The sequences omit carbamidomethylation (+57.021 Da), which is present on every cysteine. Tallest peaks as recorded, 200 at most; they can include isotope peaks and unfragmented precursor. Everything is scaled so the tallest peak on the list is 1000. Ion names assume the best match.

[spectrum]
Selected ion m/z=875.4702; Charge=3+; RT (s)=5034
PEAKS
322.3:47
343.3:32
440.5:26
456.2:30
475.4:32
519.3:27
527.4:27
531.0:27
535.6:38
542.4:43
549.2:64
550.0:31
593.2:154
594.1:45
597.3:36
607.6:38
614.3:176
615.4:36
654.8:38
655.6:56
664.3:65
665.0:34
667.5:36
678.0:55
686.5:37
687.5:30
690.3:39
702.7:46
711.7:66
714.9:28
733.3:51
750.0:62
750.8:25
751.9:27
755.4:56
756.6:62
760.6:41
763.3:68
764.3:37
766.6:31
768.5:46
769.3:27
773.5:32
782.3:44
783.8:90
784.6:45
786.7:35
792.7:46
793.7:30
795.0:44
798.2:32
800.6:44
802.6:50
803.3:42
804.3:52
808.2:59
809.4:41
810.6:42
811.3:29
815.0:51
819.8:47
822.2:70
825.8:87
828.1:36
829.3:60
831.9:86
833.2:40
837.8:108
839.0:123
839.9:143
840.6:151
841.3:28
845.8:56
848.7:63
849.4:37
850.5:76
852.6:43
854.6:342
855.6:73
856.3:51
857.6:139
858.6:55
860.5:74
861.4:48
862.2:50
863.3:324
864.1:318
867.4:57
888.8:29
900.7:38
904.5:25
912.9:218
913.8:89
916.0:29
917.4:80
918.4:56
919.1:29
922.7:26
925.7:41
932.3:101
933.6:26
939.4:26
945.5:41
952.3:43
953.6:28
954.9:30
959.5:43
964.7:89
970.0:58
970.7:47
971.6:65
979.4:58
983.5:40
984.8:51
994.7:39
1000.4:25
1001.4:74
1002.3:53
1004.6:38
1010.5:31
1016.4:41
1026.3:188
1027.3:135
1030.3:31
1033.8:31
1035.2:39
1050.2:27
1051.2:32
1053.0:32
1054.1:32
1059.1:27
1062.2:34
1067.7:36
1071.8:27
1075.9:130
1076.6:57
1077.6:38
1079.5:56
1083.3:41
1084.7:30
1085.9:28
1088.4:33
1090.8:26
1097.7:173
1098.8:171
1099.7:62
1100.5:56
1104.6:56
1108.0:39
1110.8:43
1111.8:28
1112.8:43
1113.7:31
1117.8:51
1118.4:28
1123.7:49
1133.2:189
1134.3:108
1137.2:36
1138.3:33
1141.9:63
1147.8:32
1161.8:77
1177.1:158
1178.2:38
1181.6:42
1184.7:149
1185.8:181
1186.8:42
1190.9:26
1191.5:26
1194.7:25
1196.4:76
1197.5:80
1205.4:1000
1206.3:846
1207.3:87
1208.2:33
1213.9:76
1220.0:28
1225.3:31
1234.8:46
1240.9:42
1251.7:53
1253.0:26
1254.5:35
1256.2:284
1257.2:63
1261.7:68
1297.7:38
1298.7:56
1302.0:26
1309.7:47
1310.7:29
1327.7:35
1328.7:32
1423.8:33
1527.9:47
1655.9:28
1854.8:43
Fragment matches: 1184.7 [y_10]; 593.2 [y_10++]; 1297.7 [y_11 +L]; 863.3 [y_15++]; 912.9 [y_16++ +V]; 1026.3 [y_18++ +NL]; 1075.9 [y_19++ +V]; 1177.1 [y_21++ +SD]; 1205.4 [y_22++ +G]; 1256.2 [y_23++ +T]; 837.8 [y_23+++]; 1327.7 [b_13]; 854.6 [y_15-H2O++]; 831.9 [y_23-H2O+++]; 1097.7 [y_9 or b_21++]; 1197.5 [b_12-NH3 or y_22-NH3++]; 1328.7 [b_13 isotope]
Rank 1: LTGSDVNLVAEN(deam)LLSPEDIVLFHK [0.70] / other [0.30]

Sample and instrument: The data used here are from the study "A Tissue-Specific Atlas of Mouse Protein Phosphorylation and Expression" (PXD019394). Source organism: Mus musculus. Experimental condition: run type: fraction series; material: brain; extract: whole proteome, in-gel tryptic digest; fraction: 4. The peptides come from proteins digested with trypsin. Instrument and fragmentation method: LTQ Orbitrap, CID. Fragment m/z values are accurate only to about 0.5.